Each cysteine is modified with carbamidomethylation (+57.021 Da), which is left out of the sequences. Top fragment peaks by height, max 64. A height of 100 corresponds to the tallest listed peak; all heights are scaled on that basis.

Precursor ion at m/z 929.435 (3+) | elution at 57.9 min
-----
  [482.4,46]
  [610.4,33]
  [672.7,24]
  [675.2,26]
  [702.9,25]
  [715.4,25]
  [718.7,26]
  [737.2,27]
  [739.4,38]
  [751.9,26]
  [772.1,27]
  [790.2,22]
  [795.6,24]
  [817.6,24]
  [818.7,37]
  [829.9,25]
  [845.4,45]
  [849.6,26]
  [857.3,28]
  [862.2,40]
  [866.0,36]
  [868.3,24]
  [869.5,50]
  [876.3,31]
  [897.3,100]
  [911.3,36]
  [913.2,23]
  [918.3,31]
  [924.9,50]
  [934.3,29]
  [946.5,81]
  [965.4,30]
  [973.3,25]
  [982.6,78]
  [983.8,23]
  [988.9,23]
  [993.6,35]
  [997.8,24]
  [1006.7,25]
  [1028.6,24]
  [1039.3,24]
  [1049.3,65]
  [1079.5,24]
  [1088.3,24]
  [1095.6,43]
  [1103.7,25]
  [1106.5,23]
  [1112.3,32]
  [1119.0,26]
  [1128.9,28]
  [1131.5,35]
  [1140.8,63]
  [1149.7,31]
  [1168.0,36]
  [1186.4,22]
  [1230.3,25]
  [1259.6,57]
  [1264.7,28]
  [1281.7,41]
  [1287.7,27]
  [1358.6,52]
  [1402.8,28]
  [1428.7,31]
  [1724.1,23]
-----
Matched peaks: {"946.5": "b8", "982.6": "y8", "1259.6": "b11", "1358.6": "b12", "482.4": "y4", "845.4": "b7", "1095.6": "y9", "1281.7": "y11", "739.4": "y6", "610.4": "y5", "1428.7": "y12", "1264.7": "y11-NH3", "983.8": "y8 M+1"}
Interpretation: HFSQSEETPSEVFDALNEEQPLPR (fairly confident, 90%)
Molecular formula: C121H180N32O44
Matched intensity: 27%
Bonds covered: 10 of 23
From protein: Ral GTPase-activating protein subunit alpha-1 isoform X1 (RALGAPA1, A0ABM5FAN7)
Position in protein: 816-839
Observed mass: 2785.283 Da
Stretches of unproven order: H1-E7, P9-E11, D14-A15, N17-E18, P21-R24

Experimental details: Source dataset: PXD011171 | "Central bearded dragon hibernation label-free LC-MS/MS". The origin of the sample is Pogona vitticeps. Digested with trypsin. Spectrometer: Orbitrap Fusion Lumos. MS2 resolution: low (0.5 m/z tolerance).